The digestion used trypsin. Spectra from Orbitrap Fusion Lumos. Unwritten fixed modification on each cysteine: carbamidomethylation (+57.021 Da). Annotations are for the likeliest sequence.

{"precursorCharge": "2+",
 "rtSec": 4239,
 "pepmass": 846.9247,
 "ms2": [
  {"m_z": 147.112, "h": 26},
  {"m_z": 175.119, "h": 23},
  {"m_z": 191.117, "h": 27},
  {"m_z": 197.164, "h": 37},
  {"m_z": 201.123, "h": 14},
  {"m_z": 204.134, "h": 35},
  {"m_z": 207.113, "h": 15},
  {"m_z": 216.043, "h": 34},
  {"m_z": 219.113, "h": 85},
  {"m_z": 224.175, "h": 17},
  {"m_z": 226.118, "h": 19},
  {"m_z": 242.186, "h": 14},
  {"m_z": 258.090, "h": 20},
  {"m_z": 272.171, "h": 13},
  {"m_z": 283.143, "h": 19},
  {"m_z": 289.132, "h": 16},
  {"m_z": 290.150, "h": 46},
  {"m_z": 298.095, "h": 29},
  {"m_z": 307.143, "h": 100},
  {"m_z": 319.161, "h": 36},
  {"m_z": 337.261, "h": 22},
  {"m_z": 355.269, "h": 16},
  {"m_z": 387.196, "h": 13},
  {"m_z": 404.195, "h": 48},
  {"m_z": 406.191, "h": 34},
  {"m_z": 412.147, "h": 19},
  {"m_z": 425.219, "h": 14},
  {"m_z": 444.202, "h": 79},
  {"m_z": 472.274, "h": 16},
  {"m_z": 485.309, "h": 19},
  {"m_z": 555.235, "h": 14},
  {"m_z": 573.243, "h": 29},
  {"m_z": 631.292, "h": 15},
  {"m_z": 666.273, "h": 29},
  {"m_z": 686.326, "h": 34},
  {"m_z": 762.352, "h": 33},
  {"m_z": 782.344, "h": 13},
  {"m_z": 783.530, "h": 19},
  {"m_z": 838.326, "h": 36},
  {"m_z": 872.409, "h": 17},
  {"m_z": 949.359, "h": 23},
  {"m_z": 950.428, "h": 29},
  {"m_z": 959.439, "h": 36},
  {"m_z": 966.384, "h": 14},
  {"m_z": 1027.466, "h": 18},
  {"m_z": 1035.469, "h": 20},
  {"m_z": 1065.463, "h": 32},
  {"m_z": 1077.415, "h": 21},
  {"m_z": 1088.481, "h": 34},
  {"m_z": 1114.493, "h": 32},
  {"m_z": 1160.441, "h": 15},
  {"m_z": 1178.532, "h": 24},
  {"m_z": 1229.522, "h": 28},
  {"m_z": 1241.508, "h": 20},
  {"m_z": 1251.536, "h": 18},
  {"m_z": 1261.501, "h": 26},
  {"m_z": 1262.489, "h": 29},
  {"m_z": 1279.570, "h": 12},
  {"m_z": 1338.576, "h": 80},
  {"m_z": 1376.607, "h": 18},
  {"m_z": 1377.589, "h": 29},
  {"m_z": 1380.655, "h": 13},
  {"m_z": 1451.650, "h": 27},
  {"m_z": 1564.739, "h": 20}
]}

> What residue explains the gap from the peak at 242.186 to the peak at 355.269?
Observed 113.083, residue mass 113.084, matched to leucine or isoleucine (L/I).

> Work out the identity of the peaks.
m/z 147.112: y1+ +K
m/z 307.143: y2+ +C
m/z 444.202: y3+ +H
m/z 573.243: y4+ +E
m/z 686.326: y5+ +L
m/z 872.409: y6+ +W
m/z 959.439: y7+ +S
m/z 1088.481: y8+ +E
m/z 1251.536: y9+ +Y
m/z 1338.576: y10+ +S
m/z 1451.650: y11+ +I
m/z 1564.739: y12+ +L
m/z 242.186: b2+ +KL
m/z 355.269: b3+ +I
m/z 289.132: y2-H2O+
m/z 555.235: y4-H2O+
m/z 224.175: b2-H2O+
m/z 337.261: b3-H2O+

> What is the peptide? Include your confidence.
* KLISYESWLEHCK [firm]

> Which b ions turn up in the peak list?
b2 and b3.

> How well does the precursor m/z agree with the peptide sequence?
The deviation from the calculated m/z of 846.9243 is +0.4 ppm.

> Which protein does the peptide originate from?
Tektin (g.25433, A0A1B6GWJ6, Cuerna arida), residues 213 to 225.

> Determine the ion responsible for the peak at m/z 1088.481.
That's y8+ at m/z 1088.481, in other words the last 8 residues (ESWLEHCK), charge 1+.